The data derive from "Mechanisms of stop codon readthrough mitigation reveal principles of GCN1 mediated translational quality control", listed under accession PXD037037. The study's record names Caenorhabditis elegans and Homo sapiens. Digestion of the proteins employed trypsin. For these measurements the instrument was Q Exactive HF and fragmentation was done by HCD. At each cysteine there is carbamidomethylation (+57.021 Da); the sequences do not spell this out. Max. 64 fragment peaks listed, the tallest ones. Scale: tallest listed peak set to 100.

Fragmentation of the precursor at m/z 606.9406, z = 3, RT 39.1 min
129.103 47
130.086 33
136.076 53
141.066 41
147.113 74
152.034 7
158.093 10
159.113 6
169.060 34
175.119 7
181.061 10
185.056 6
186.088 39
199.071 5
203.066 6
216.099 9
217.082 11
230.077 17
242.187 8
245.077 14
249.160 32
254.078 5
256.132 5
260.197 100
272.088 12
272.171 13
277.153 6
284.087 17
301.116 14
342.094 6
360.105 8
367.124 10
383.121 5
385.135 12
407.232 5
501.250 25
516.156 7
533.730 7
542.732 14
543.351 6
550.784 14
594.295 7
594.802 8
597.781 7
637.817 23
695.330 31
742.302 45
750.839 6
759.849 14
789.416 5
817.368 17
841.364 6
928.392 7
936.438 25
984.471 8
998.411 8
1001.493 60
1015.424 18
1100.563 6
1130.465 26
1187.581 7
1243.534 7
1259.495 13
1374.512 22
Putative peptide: ANDEDSSVPDREEDIK
How sure: firm
Modifications: none | Elemental formula: C72H115N21O34 | Bonds covered: 10 of 15 | Taxon: Caenorhabditis elegans | Stretches of unproven order: A1-N2, P9-D10, R11-D14
Fragment ions:
  129.103 y1-H2O
  130.086 y1-NH3
  147.113 y1
  158.093 a2
  169.060 b2-NH3
  185.056 internal DS-H2O
  186.088 b2
  203.066 internal DS
  217.082 internal DE-CO
  230.077 internal ND
  242.187 y2-H2O
  245.077 internal DE
  260.197 y2
  284.087 b3-NH3
  301.116 b3
  342.094 internal DED-H2O
  360.105 internal DED
  501.250 y8^2
  550.784 y9^2
  594.295 y10^2
  594.802 y10^2+i
  637.817 y11^2
  695.330 y12^2
  742.302 internal PDREED
  750.839 y13-H2O^2
  759.849 y13^2
  789.416 y6
  817.368 y14^2
  984.471 y8-NH3
  1001.493 y8
  1100.563 y9
  1187.581 y10